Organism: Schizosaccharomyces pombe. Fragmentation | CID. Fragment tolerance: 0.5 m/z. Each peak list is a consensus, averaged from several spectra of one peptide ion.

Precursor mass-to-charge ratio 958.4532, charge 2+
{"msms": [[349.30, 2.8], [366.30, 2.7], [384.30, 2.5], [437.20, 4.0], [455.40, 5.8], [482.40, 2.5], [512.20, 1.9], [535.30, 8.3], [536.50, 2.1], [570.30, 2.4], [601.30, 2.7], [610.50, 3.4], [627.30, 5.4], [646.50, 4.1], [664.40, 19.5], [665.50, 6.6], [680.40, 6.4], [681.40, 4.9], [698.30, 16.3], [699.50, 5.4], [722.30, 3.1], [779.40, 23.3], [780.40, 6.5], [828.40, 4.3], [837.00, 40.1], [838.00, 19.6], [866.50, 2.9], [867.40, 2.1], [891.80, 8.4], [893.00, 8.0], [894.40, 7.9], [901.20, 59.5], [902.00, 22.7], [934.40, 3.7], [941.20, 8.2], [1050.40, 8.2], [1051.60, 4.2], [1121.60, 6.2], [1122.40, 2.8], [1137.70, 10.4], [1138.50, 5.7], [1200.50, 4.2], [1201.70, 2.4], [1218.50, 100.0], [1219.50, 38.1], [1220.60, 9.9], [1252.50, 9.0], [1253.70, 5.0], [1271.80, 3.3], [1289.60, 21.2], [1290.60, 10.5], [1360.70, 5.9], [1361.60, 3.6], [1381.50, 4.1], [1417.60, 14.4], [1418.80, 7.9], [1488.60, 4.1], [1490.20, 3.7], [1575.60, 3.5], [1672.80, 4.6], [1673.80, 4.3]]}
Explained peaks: 349.30 -> y3 +SSR, 535.30 -> y5 +SV, 664.40 -> y6 +E, 779.40 -> y7 +D, 894.40 -> y8 +D, 1050.40 -> y10 +VG, 1121.60 -> y11 +A, 1218.50 -> y12 +P, 1289.60 -> y13 +A, 1360.70 -> y14 +A, 1417.60 -> y15 +G, 1488.60 -> y16 +A, 1575.60 -> y17 +S, 1672.80 -> y18 +P, 837.00 -> y18(2+), 901.20 -> y19(2+) +K, 627.30 -> b7, 698.30 -> b8 +A, 866.50 -> b10 +PA, 1137.70 -> b13 +VGD, 1252.50 -> b14 +D, 1381.50 -> b15 +E, 934.40 -> y9-17, 1200.50 -> y12-18, 482.40 -> b5-17, 680.40 -> b8-18, 665.50 -> y6+i, 780.40 -> y7+i, 1051.60 -> y10+i, 1122.40 -> y11+i, 1138.50 -> b13+i, 1201.70 -> y12-18+i, 1219.50 -> y12+i, 1253.70 -> b14+i, 1290.60 -> y13+i, 1361.60 -> y14+i, 1673.80 -> y18+i
Leading candidate: DKPSAGAAPAVGDDESVSSR (confidence 99%)
Formula: C77H126N24O33; Protein: ATP-dependent RNA helicase ded1 (ded1, O13370); Location: 37-56; Protein's organism: Schizosaccharomyces pombe